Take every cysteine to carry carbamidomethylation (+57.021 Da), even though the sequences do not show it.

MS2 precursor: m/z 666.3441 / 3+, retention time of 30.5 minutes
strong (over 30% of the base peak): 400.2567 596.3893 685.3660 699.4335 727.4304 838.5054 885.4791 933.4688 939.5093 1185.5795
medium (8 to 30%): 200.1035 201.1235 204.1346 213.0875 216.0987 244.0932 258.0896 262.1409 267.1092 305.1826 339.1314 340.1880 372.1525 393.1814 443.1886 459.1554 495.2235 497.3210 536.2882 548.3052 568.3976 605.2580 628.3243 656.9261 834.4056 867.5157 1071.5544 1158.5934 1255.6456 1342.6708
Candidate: NEQAVISPSWSIHSGVGTK
Match confidence: very strong, 99%
Next best: none close
Monoisotopic mass: 1996.0014 Da | Explained intensity: 30% | Backbone bonds with an ion: 11 of 18 | Termini: one end was not made by the enzyme | Order taken from the database: N1-E2, V5-I6, S11-I12, S14-V16, G17-K19
Peak identities: 933.4688 y18-17^2; 685.3660 y7; 885.4791 y9; 1255.6456 y12; 628.3243 y12^2; 244.0932 b2; 548.3052 y6; 1071.5544 y10; 372.1525 b3; 216.0987 a2; 1342.6708 y13; 536.2882 y10^2; 1158.5934 y11; 443.1886 b4; 305.1826 y3

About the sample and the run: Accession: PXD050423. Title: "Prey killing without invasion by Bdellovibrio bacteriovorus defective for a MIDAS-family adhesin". The sample: organism: Escherichia coli prey with Bdellovibrio bacteriovorus predator; strain: B. bacteriovorus HD100 Δbd0875 on E. coli S17-1; material: empty bdelloplasts enriched by Percoll gradient; genotype: predator deletion of bd0875 (MIDAS adhesin). Enzyme: trypsin. The measurements used Q Exactive as the mass spectrometer and HCD for fragmentation.